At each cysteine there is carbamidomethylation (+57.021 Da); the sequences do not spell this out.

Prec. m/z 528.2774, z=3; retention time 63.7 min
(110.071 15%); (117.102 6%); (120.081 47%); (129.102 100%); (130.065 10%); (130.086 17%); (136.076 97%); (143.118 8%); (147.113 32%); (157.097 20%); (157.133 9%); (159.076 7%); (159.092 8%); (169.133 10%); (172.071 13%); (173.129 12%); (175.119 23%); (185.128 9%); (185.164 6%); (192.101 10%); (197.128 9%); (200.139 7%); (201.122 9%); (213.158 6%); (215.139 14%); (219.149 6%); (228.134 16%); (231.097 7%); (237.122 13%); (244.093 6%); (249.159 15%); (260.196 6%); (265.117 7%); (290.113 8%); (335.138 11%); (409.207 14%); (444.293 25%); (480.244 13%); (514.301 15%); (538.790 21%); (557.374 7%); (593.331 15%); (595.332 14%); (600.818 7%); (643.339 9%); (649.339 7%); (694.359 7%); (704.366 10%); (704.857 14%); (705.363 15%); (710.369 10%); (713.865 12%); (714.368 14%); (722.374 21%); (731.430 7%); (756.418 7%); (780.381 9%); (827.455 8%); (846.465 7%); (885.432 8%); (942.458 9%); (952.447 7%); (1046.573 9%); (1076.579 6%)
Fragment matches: 175.12: y1 +R | 444.29: y4 +GVL | 557.37: y5 +L | 731.43: y7 +SS | 846.47: y8 +D | 1046.57: y10 +SI | 649.34: y13^2 +GGH | 713.87: y14^2 +E | 157.10: b2 +GV | 704.86: b15^2 | 705.36: y14-NH3^2 | 129.10: a2 | 244.09: EGG internal | 110.07: imm. H | 714.37: y14^2 13C
Possible sequences:
1) GVEGGHSIDSSLGVLR [very high, 99%]
Modifications: none | Formula: C66H111N21O24 | Monoisotopic mass: 1581.8111 Da | Precursor mass error: -0.4 ppm | Bonds covered: 8 of 15 | Protein: Dipeptidase 1 (DPEP1, P16444) | Residues: 139-154 | Taxon: Homo sapiens | Termini: one end was not made by the enzyme | Residues the ladder does not order: G1-V2, G4-H6, S7-I8, G13-L15

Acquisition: The digest was prepared with trypsin.